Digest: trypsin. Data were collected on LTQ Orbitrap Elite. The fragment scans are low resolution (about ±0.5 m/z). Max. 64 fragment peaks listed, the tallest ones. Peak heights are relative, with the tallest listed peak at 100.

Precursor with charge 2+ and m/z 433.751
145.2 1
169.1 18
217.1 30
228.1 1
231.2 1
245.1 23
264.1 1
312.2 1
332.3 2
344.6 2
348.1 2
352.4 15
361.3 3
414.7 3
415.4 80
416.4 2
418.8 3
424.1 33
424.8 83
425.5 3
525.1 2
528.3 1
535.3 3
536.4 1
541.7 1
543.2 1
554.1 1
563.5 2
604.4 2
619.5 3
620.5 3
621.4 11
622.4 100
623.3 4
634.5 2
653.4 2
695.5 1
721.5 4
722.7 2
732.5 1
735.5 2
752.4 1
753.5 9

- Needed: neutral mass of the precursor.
  Taking the proton mass 1.00728 off the m/z and then multiplying by 2 gives 865.487 Da.

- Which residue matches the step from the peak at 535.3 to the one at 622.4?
  Delta = 87.1; match: serine (S) (residue mass 87.0).

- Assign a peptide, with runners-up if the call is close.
  IMSSPLSK[+4.0251], probable, 95%

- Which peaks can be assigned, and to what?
  217.1 is a2, 245.1 is b2, 424.8 is parent-H2O^2, 535.3 is y5, 536.4 is y5 iso1, 622.4 is y6, 623.3 is y6 iso1, 753.5 is y7

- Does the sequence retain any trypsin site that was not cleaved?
  No missed cleavages.

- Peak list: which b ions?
  b2.

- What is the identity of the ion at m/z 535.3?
  The annotation at m/z 535.3 is y5, which stands for the last 5 residues (SPLSK), charge 1+.

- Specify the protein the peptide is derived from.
  Ribosomal protein uL24-like (RPL26L1, Q9UNX3), residues 29 to 36; number of other genes with the same peptide: 1.